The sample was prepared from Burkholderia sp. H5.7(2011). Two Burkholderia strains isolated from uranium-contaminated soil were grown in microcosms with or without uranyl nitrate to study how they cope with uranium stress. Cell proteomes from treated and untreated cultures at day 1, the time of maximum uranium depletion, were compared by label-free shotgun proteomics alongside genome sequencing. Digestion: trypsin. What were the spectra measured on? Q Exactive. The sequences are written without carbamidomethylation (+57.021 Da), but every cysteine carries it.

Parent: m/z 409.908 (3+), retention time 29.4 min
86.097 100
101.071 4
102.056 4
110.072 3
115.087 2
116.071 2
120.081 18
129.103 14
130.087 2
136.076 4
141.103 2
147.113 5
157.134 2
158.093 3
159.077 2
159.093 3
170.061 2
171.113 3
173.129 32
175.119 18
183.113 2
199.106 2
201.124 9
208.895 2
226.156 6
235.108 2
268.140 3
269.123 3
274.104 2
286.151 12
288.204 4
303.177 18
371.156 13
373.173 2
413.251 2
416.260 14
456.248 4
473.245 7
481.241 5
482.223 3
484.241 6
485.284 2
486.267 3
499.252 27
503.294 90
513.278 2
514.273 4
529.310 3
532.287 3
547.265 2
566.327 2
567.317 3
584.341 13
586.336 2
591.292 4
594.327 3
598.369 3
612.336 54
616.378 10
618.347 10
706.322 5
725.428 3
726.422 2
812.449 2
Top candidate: KPTGDILSIQR (99%)
Mods: none | Formula: C53H94N16O17 | Calculated monoisotopic mass: 1226.6983 Da | Explained intensity: 77% | Bonds covered: 7 of 10 | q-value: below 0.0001 | Measured neutral mass: 1226.702 Da | Residues whose order the peaks leave open: K1-P2, T3-D5
Interpreted peaks: L/I immonium (86.097), Q immonium (101.071), y1-NH3 (158.093), internal TG (159.077), internal PT-CO (171.113), internal LS-CO (173.129), y1 (175.119), internal LS-H2O (183.113), internal PT (199.106), internal LS (201.124), b2 (226.156), internal TGD (274.104), y2-NH3 (286.151), y2 (303.177), internal PTGD (371.156), y3 (416.260), b5-H2O (481.241), b5-NH3 (482.223), internal PTGDI (484.241), y4-H2O (485.284), y4-NH3 (486.267), b5 (499.252), y4 (503.294), a6 (584.341), b6-H2O (594.327), y5-H2O (598.369), b6 (612.336), y5 (616.378), b8 (812.449)